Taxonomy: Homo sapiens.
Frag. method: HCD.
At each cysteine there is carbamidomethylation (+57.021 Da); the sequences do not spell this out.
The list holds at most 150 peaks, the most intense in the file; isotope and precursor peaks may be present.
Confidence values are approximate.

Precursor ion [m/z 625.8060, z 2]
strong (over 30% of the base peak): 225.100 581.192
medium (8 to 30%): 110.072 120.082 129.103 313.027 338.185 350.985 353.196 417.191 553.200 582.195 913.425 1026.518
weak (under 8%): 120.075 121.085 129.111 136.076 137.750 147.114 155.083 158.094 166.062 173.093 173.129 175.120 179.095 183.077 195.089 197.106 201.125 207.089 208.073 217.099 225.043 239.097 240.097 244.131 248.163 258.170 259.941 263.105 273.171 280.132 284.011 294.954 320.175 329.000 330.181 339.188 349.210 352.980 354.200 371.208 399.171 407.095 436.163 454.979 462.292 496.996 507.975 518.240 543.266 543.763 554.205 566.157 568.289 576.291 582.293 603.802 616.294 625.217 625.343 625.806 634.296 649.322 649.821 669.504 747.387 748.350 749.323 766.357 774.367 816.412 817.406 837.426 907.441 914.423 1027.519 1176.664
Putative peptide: SHIFTFTHNF, almost certain
Modified residues: none; Calculated mass: 1249.5880 Da; Explained intensity: 38%; Bond coverage: 8 of 9; Measured neutral mass: 1249.597 Da; Stretches of unproven order: T5-F6
Ion assignments: b2 at 225.100, immonium F at 120.082, b3 at 338.185, y7 at 913.425, immonium H at 110.072, y8 at 1026.518, y3 at 417.191, y6 at 766.357, y9^2+ at 582.293, a2 at 197.106, y2-NH3 at 263.105, y7 M+1 at 914.423, y8 M+1 at 1027.519, y4 at 518.240, b9^2+ M+1 at 543.763, b7-H2O at 816.412, y6-H2O at 748.350, y2 at 280.132, b9^2+ at 543.266, b3-H2O at 320.175, prec^2+ at 625.806, b5-H2O at 568.289, y6-NH3 at 749.323, b3 M+1 at 339.188, b2-H2O at 207.089, immonium F M+1 at 121.085